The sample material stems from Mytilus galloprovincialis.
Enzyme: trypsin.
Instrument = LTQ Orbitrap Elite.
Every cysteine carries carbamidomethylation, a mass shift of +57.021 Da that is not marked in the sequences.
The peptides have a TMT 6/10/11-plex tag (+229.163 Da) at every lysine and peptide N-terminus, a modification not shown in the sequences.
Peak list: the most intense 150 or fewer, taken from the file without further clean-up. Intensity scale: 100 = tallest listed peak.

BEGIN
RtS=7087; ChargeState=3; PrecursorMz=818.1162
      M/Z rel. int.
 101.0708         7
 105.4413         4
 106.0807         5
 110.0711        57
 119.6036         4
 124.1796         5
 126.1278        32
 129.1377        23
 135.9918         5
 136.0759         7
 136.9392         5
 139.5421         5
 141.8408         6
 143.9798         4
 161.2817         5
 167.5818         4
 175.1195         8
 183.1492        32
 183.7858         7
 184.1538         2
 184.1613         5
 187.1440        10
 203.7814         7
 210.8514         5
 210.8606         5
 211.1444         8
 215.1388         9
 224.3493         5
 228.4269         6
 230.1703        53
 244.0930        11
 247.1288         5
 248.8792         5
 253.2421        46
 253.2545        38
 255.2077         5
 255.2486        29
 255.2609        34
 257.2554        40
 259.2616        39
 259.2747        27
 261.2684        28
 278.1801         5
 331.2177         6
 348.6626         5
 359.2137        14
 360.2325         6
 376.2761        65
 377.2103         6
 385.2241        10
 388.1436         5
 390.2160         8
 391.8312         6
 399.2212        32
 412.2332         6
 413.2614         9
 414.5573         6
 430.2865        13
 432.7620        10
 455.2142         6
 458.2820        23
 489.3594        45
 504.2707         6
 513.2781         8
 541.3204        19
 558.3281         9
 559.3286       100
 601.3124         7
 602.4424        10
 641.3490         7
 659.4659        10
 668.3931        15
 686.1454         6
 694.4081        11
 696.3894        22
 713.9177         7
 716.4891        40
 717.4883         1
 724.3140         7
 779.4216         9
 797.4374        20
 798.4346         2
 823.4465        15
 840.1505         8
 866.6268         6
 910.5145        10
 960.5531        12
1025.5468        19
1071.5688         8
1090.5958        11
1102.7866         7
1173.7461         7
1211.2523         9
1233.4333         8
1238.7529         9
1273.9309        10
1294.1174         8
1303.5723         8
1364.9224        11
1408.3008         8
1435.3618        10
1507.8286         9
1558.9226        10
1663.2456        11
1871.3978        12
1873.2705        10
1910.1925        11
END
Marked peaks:
- 376.2761: y1 +K
- 489.3594: y2 +I
- 602.4424: y3 +I
- 659.4659: y4 +G
- 716.4891: y5 +G
- 960.5531: y7 +DE
- 359.2137: b1 +E
- 458.2820: b2 +V
- 559.3286: b3 +T
- 696.3894: b4 +H
- 797.4374: b5 +T
- 399.2212: b5^2+
- 910.5145: b6 +I
- 1025.5468: b7 +D
- 513.2781: b7^2+
- 541.3204: b3-H2O
- 779.4216: b5-H2O
- 390.2160: b5-H2O^2+
- 504.2707: b7-H2O^2+
- 331.2177: a1
- 430.2865: a2
- 668.3931: a4
- 244.0930: internal EGG
- 455.2142: internal PLED
- 101.0708: Q immonium
- 110.0711: H immonium
- 230.1703: tag ion
- 126.1278: reporter
- 129.1377: reporter
- 717.4883: y5 M+1
- 798.4346: b5 M+1
Hits: {"EVTHTIDQPLEDEGGIIK": "99%"}
Explained intensity: 47%
Cleavages seen: 13 of 17
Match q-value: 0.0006
Order not shown by the fragments: Q8-E11, D12-E13